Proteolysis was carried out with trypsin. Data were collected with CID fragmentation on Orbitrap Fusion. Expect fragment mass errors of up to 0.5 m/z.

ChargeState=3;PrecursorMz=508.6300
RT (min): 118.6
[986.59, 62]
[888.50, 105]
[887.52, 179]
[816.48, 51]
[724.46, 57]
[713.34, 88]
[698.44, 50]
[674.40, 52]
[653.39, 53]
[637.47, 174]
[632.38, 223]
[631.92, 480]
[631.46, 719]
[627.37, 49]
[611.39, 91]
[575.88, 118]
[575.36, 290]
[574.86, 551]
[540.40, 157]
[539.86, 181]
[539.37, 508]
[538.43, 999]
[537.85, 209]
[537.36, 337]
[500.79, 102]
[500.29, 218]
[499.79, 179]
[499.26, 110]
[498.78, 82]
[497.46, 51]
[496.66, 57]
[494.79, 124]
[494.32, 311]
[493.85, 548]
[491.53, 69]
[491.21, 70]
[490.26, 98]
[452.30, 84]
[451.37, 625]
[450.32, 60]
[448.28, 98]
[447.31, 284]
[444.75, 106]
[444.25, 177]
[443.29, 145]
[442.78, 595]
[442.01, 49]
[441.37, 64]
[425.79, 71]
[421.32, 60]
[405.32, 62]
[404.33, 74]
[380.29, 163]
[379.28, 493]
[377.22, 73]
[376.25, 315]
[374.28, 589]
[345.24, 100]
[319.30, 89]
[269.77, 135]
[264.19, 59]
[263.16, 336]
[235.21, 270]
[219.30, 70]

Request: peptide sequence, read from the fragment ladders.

The precursor at m/z 508.6300 with charge 3+ has a neutral mass of 1522.868 Da.

y series read C-terminus first; origin at water plus a proton (19.018):
y1 451.37: +432.35 = K(+304.21)
y2 538.43: +87.06 = S
y3 637.47: +99.04 = V
Step from the last y ion to MH+: 886.41 = residues left unassigned

The b series is read from the N-terminus and starts from a proton (1.007):
b2 263.16: +262.15 = a gap that may be D + F, or D + M(+15.99), or M + M, or V + Y (this step gives no order)
b3 376.25: +113.09 = L/I
b4 447.31: +71.06 = A
b? 674.40: +227.09 = a gap that may be A + R, or L/I + N, or Q + V (this step gives no order)
b? 816.48: +142.08 = a gap consistent with A + A
b? 887.52: +71.04 = A
b? 986.59: +99.07 = V
What remains between the final b ion and the whole peptide (MH+, less water)? 519.27 = a gap that may be K(+304.21) + S (this step gives no order)

These steps get as far as (262.15 Da)LA(227.09 Da)(142.08 Da)AVSK(+304.21), leaving the gaps open. I and L are not distinguished.

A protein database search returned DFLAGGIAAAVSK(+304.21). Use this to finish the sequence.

Gap 262.15 -> DF (262.095)
Gap 227.09 -> GGI (227.127)
Gap 142.08 -> AA (142.074)
Calculated mass 1522.866 Da; observed 1522.868 Da.

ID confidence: 0.99
Annotated peaks:
ion	m/z
y(1)	451.37
y(2)	538.43
y(2)^2	269.77
y(3)	637.47
y(3)^2	319.30
y(6)^2	425.79
y(10)^2	574.86
y(11)^2	631.46
b(2)	263.16
b(3)	376.25
b(4)	447.31
b(7)	674.40
b(9)	816.48
b(10)	887.52
b(10)^2	444.25
b(11)	986.59
b(11)^2	493.85
b(12)^2	537.36
a(2)	235.21
b(3)+i	377.22
b(4)+i	448.28
y(1)+i	452.30
b(10)+i	888.50